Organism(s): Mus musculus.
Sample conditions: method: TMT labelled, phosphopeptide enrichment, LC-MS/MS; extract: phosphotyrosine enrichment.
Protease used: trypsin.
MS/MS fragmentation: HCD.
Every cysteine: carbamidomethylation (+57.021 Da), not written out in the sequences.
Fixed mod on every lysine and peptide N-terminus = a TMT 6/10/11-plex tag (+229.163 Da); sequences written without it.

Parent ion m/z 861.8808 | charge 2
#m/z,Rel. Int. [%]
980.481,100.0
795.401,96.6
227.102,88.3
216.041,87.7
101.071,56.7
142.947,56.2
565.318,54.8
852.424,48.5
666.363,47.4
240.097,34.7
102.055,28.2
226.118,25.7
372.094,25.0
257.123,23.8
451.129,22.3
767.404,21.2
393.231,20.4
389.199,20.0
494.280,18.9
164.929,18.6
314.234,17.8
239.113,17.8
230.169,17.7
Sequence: YTATEGQY[+79.9663]QQQP
P(correct): 99%
Also possible: none found
Modified residues: phosphorylation on Y8
Monoisotopic mass: 1721.7501 Da
Mass error: -1.8 ppm
Matched intensity: 80%
Bonds covered: 7 of 11
Source protein: Tyrosine-protein kinase Lyn (Lyn, P25911)
Protein positions: 501-512
Species: Mus musculus
Measured neutral mass: 1721.747 Da
Stretches of unproven order: Y8-P12
Ion assignments: 980.481 -> b_7 | 795.401 -> b_5 | 227.102 -> y_2-NH3 | 216.041 -> immonium Y(ph) | 101.071 -> immonium Q | 565.318 -> b_3 | 852.424 -> b_6 | 666.363 -> b_4 | 102.055 -> immonium E | 226.118 -> y_2-H2O | 372.094 -> int(QY[+79.9663]) | 257.123 -> int(QQ) | 767.404 -> a_5 | 393.231 -> b_1 | 494.280 -> b_2 | 230.169 -> tag ion